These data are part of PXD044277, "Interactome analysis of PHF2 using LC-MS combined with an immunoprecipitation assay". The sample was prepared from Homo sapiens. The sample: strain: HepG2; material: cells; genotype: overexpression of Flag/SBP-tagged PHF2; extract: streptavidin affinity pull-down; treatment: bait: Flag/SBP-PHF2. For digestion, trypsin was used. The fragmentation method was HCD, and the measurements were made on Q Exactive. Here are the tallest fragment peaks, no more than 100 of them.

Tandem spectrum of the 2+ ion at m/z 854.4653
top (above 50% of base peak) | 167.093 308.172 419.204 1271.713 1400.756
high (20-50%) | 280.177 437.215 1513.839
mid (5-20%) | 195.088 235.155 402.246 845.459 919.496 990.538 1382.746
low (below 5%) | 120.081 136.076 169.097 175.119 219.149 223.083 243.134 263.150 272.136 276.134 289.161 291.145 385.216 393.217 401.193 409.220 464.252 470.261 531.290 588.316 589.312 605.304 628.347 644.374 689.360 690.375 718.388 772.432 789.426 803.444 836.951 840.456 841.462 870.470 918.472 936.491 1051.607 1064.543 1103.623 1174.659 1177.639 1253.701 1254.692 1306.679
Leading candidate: H[Carbamidomethyl]LEPALAFQLELNR
Confidence: 0.80
Not ruled out: [Carbamidomethyl]-HLEPALAFQLELNR, 0.10
Too few site-determining ions to place the modification firmly.
Fragment ions under the best match: y1 at 175.119, y2 at 289.161, y3 at 402.246, y4 at 531.290, y5 at 644.374, y6 at 772.432, y7 at 919.496, y8 at 990.538, y9 at 1103.623, y10 at 1174.659, y11 at 1271.713, y12 at 1400.756, y13 at 1513.839, b2 at 308.172, b3 at 437.215, b5 at 605.304, b6 at 718.388, b7 at 789.426, b8 at 936.491, b9 at 1064.543, b10 at 1177.639, b11 at 1306.679, y2-NH3 at 272.136, y3-NH3 at 385.216, y11-H2O at 1253.701, y11-NH3 at 1254.692, y12-H2O at 1382.746, b3-H2O at 419.204, a1 at 167.093, a2 at 280.177, a3 at 409.220, precursor-H2O²⁺ at 845.459, internal PA at 169.097, internal LE at 243.134, internal FQ at 276.134, internal LELN at 470.261, internal PALAFQ at 628.347, imm F at 120.081